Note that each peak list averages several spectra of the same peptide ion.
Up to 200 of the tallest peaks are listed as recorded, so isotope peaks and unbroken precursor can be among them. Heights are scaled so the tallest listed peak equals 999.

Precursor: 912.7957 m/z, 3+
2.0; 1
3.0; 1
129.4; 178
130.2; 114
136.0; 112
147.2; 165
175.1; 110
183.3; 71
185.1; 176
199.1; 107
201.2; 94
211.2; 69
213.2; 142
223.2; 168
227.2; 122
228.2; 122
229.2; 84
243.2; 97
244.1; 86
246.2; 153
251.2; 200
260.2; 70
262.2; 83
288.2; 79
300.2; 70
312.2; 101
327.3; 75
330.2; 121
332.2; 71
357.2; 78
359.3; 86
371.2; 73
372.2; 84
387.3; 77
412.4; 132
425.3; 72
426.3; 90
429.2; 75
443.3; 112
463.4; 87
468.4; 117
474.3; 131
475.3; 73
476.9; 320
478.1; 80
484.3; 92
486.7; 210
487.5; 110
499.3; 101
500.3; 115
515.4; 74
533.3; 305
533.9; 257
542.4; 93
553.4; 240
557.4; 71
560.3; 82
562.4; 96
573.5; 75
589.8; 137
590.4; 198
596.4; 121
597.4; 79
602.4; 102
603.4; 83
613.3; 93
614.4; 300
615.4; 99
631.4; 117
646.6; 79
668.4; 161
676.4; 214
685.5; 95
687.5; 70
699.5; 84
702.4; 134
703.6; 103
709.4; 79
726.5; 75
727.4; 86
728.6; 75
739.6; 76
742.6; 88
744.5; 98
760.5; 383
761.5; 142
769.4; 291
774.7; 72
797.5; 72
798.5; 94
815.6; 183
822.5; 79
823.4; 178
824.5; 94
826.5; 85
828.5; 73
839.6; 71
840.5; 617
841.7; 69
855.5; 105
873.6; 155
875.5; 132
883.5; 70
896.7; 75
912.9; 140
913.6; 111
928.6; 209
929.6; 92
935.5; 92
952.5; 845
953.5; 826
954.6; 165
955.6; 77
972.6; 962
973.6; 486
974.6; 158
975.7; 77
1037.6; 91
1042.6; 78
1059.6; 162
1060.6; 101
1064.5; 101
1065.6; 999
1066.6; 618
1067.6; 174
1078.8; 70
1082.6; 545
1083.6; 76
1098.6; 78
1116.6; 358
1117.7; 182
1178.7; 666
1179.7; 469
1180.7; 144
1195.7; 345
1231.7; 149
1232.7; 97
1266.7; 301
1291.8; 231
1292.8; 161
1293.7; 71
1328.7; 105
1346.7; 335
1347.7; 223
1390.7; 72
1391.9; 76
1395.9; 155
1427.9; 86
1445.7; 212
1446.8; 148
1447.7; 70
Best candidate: HLPDVNFEIIIVDDGSPDGTQDIVK (very strong, 99%)
PTMs: none | Calculated mass: 2735.3654 Da | Bonds covered: 21 of 24 | Order not shown by the fragments: H1-L2, P3-D4, G19-T20
Fragment annotation:
147.2,y_1
223.2,a_2
228.2,y_2-H2O
246.2,y_2
251.2,b_2
330.2,b_3-H2O
359.3,y_3
412.4,b_7++
463.4,b_4
474.3,y_4
476.9,b_8++
533.3,b_9++
562.4,b_5
602.4,y_5
646.6,b_11++
676.4,b_6
685.5,y_6-H2O
744.5,b_13-H2O++
760.5,y_7
761.5,y_7 isotope
823.4,b_7
824.5,b_7 isotope
839.6,b_15++
875.5,y_8
935.5,b_8-NH3
952.5,b_8
972.6,y_9
973.6,y_9 isotope
1037.6,a_9
1042.6,y_10-NH3
1059.6,y_10
1060.6,y_10 isotope
1065.6,b_9
1066.6,b_9 isotope
1098.6,y_11-H2O
1116.6,y_11
1117.7,y_11 isotope
1178.7,b_10
1179.7,b_10 isotope
1231.7,y_12
1232.7,y_12 isotope
1291.8,b_11
1292.8,b_11 isotope
1346.7,y_13
1347.7,y_13 isotope
1390.7,b_12
1391.9,b_12 isotope
1445.7,y_14
1446.8,y_14 isotope

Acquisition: The sample analysed here came from Zea mays. Precursor fragmentation: HCD. Fragments were measured at unit resolution, so match them within 0.5 m/z.